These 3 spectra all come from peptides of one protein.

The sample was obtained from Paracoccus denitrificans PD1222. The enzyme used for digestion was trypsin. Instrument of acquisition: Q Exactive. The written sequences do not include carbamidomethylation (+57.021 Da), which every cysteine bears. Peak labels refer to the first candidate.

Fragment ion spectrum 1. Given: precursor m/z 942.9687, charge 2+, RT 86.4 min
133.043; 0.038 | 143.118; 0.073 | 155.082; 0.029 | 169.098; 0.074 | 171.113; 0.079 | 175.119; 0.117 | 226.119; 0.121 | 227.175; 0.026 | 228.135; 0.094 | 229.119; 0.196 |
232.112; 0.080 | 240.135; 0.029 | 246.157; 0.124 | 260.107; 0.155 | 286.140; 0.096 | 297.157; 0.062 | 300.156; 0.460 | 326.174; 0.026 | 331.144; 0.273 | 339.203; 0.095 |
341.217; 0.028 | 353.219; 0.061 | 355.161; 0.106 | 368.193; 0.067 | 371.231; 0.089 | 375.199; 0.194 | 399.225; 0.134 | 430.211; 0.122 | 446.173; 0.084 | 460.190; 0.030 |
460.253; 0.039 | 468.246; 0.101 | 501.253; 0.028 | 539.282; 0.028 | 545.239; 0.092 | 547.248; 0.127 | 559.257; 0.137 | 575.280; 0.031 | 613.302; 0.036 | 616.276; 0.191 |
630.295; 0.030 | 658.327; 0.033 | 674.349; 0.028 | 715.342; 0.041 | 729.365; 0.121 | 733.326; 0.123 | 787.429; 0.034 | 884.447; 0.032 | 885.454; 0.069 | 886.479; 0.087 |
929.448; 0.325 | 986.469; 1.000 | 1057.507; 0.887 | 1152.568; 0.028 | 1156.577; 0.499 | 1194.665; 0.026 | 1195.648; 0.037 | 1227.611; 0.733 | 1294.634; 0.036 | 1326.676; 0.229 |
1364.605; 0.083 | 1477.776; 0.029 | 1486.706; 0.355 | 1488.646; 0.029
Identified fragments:
m/z 175.119: y1 +R
m/z 246.157: y2 +A
m/z 375.199: y3 +E
m/z 547.248: y5 +GD
m/z 733.326: y6 +W
m/z 929.448: y8 +PV
m/z 986.469: y9 +G
m/z 1057.507: y10 +A
m/z 1156.577: y11 +V
m/z 1227.611: y12 +A
m/z 1326.676: y13 +V
m/z 1486.706: y14 +C
m/z 229.119: b2 +ID
m/z 300.156: b3 +A
m/z 399.225: b4 +V
m/z 559.257: b5 +C
m/z 658.327: b6 +V
m/z 729.365: b7 +A
m/z 371.231: a4
m/z 143.118: AV-CO internal
m/z 155.082: GP internal
m/z 171.113: AV internal
m/z 226.119: AGP internal
m/z 228.135: VAG internal
m/z 232.112: VC-CO internal
m/z 260.107: VC internal
m/z 286.140: DAV internal
m/z 331.144: AVC internal
m/z 341.217: VAVA internal
m/z 430.211: AVCV internal
m/z 446.173: DAVC internal
m/z 133.043: C(cam) immonium
Candidates:
1. IDAVCVAVAGPVWGDEAR (99%)

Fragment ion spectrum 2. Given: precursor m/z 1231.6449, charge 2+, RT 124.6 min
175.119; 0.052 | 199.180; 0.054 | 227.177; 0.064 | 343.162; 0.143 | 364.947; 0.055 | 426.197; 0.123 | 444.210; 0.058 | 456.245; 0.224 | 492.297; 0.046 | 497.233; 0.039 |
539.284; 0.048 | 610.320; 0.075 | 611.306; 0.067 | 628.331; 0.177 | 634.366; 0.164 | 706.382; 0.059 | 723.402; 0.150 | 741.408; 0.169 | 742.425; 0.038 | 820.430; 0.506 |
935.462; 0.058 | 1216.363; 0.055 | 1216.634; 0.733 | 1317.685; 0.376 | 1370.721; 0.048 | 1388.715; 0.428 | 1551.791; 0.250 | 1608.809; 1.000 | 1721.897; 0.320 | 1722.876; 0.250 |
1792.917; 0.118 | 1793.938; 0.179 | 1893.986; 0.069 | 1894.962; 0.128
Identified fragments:
m/z 175.119: y1 +R
m/z 492.297: y4 +GFL
m/z 634.366: y6 +AA
m/z 820.430: y8 +GE
m/z 935.462: y9 +D
m/z 1216.634: y12 +PAL
m/z 1317.685: y13 +T
m/z 1388.715: y14 +A
m/z 1551.791: y15 +Y
m/z 1608.809: y16 +G
m/z 1721.897: y17 +L
m/z 1792.917: y18 +A
m/z 1893.986: y19 +T
m/z 227.177: b2 +LI
m/z 456.245: b4 +ND
m/z 741.408: b7 +LTA
m/z 1370.721: y14-H2O
m/z 723.402: b7-H2O
m/z 199.180: a2
m/z 343.162: IND internal
m/z 444.210: NDLT internal
Candidates:
1. LINDLTALGYATPALDGEAAGFLR (99%)

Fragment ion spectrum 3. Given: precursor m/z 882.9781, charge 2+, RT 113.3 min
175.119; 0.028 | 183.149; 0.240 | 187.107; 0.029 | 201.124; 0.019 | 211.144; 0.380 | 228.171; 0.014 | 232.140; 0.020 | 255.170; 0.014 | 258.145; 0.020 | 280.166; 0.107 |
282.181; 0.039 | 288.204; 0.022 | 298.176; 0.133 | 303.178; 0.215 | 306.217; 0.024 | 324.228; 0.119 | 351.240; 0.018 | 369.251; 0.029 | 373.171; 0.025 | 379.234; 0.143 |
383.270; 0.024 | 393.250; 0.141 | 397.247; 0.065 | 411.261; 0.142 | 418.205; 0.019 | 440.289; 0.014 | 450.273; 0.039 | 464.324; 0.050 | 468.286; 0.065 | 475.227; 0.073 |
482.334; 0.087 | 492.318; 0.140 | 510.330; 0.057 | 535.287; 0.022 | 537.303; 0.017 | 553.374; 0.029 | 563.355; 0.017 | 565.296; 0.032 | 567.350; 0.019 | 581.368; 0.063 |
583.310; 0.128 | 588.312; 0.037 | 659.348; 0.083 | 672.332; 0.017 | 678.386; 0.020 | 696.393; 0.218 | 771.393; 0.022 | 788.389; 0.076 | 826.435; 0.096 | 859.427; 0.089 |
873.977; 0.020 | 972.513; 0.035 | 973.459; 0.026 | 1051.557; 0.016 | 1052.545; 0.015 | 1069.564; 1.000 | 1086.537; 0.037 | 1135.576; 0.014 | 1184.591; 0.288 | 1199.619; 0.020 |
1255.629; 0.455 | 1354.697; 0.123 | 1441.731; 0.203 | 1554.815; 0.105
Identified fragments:
m/z 175.119: y1 +R
m/z 232.140: y2 +G
m/z 303.178: y3 +A
m/z 418.205: y4 +D
m/z 475.227: y5 +G
m/z 588.312: y6 +L
m/z 659.348: y7 +A
m/z 788.389: y8 +E
m/z 859.427: y9 +A
m/z 972.513: y10 +L
m/z 1069.564: y11 +P
m/z 535.287: y11++
m/z 1184.591: y12 +D
m/z 1255.629: y13 +A
m/z 1354.697: y14 +V
m/z 1441.731: y15 +S
m/z 1554.815: y16 +L
m/z 826.435: y17++ +P
m/z 211.144: b2 +LP
m/z 324.228: b3 +L
m/z 411.261: b4 +S
m/z 510.330: b5 +V
m/z 581.368: b6 +A
m/z 696.393: b7 +D
m/z 1051.557: y11-H2O
m/z 1052.545: y11-NH3
m/z 306.217: b3-H2O
m/z 393.250: b4-H2O
m/z 492.318: b5-H2O
m/z 563.355: b6-H2O
m/z 678.386: b7-H2O
m/z 183.149: a2
m/z 482.334: a5
m/z 553.374: a6
m/z 873.977: precursor-H2O++
m/z 187.107: SV internal
m/z 201.124: LS internal
m/z 258.145: SVA internal
m/z 280.166: PLS-H2O internal
m/z 298.176: PLS internal
m/z 373.171: SVAD internal
m/z 397.247: PLSV internal
m/z 468.286: PLSVA internal
m/z 583.310: PLSVAD internal
Candidates:
1. LPLSVADPLAEALGDAGR (99%)
Likely also present: APLTALILSDVPGDDLR, 2+, precursor 883.49. Ions: b3 282.181, y2 288.204, b6 567.350, y6 672.332, y9 973.459, y10 1086.537

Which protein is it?
Glucokinase (Pden_2680, A1B5H3).

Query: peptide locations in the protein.
IDAVCVAVAGPVWGDEAR (55-72), LINDLTALGYATPALDGEAAGFLR (96-119), LPLSVADPLAEALGDAGR (165-182).

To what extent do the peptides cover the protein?
Of 307 residues, they cover 60 (20%).